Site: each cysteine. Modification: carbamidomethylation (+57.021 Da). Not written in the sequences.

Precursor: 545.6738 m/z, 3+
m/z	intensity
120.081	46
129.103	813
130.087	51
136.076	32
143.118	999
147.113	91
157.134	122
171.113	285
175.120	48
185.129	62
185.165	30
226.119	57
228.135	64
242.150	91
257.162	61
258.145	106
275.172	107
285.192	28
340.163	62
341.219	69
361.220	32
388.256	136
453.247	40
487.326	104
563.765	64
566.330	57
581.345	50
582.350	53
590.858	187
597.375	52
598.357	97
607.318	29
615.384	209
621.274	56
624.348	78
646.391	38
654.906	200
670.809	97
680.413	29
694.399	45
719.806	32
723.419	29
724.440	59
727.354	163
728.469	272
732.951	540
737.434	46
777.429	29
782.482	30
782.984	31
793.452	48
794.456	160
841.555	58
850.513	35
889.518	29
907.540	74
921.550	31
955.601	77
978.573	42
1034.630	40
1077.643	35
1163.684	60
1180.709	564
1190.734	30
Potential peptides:
1) AVGVKPQNLLQVLQK [99%]
PTMs: none
Elemental formula: C74H131N21O20
Theoretical neutral mass: 1633.9879 Da
Explained intensity: 81%
Species: Homo sapiens
Explained peaks: 143.118 (a2); 129.103 (y1-18); 1180.709 (y10); 732.951 (y13^2); 171.113 (b2); 728.469 (y6); 615.384 (y5); 654.906 (y11^2); 590.858 (y10^2); 794.456 (b8); 388.256 (y3); 275.172 (y2); 258.145 (y2-17); 487.326 (y4); 598.357 (y5-17); 242.150 (int(LQ)); 147.113 (y1); 955.601 (y8); 907.540 (b9); 341.219 (int(NLL)); 228.135 (b3); 340.163 (int(PQN)); 257.162 (y2-18); 1163.684 (y10-17); 724.440 (y13-17^2); 841.555 (y7); 226.119 (int(PQ)); 566.330 (b11-17^2); 582.350 (y10-17^2); 130.087 (y1-17); 453.247 (int(PQNL)); 646.391 (y11-17^2); 782.984 (y14^2 isotope); 782.482 (y14^2); 680.413 (b7); 777.429 (b8-17); 285.192 (int(GVK))

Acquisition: The sample comes from Homo sapiens. Fragmentation was carried out by HCD.